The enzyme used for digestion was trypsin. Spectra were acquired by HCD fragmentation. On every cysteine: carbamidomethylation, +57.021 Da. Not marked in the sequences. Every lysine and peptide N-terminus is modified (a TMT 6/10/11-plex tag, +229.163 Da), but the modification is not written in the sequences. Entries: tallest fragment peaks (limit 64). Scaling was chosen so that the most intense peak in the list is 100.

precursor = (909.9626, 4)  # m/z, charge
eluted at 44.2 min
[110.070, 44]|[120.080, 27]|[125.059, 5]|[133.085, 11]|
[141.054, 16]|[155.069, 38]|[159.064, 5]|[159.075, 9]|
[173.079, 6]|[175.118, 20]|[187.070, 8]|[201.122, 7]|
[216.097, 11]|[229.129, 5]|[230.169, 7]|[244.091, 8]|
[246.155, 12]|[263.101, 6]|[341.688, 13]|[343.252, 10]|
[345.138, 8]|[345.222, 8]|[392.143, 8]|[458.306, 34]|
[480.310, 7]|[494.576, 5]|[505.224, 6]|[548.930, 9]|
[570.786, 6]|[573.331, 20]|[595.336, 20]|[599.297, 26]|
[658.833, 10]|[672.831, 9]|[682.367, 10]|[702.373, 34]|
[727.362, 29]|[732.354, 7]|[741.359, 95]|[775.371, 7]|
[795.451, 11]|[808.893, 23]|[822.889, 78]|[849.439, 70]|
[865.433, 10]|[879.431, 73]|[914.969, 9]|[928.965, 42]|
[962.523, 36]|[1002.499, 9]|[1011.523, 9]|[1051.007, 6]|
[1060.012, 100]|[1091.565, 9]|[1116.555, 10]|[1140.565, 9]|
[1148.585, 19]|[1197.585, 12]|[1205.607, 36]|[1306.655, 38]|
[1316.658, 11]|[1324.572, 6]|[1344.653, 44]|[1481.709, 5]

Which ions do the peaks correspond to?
{"y1": 175.12, "y2": 246.16, "y3": 345.22, "y4": 458.31, "y5": 573.33, "y6": 702.37, "y7": 849.44, "y8": 962.52, "y9": 1091.57, "y10": 1148.59, "y11": 1205.61, "y12": 1306.66, "b1": 343.25, "b2": 480.31, "b3": 595.34, "b4": 682.37, "b4^2": 341.69, "b5": 795.45, "b7": 1011.52, "b8": 1140.57, "b8^2": 570.79, "b9": 1197.59, "b9^2": 599.30, "b10": 1344.65, "b10^2": 672.83, "b11": 1481.71, "b11^2": 741.36, "b11^3": 494.58, "b12^2": 822.89, "b12^3": 548.93, "b13^2": 879.43, "b14^2": 928.97, "b15^2": 1002.50, "b16^2": 1060.01, "b17^2": 1116.56, "y2-NH3": 229.13, "b11-H2O^2": 732.35, "b16-H2O^2": 1051.01, "a10": 1316.66, "internal-TG": 159.08, "internal-EG": 187.07, "internal-SI": 201.12, "internal-TGG": 216.10, "internal-GGE": 244.09, "internal-FD": 263.10, "internal-TGGE": 345.14, "internal-FED": 392.14, "internal-LFED": 505.22, "imm. H": 110.07, "imm. F": 120.08, "tag ion": 230.17}

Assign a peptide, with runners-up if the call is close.
LHDSISEEGFHYLVFDLVTGGELFEDIVAR (prob. 99%)

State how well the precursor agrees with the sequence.
The calculated m/z comes out at 909.9660, for an error of -3.8 ppm.

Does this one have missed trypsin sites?
It has none.

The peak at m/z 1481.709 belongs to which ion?
m/z 1481.709 = b11; the first 11 residues (LHDSISEEGFH), charge 1+.

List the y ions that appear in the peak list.
y1, y2, y3, y4, y5, y6, y7, y8, y9, y10, y11 and y12.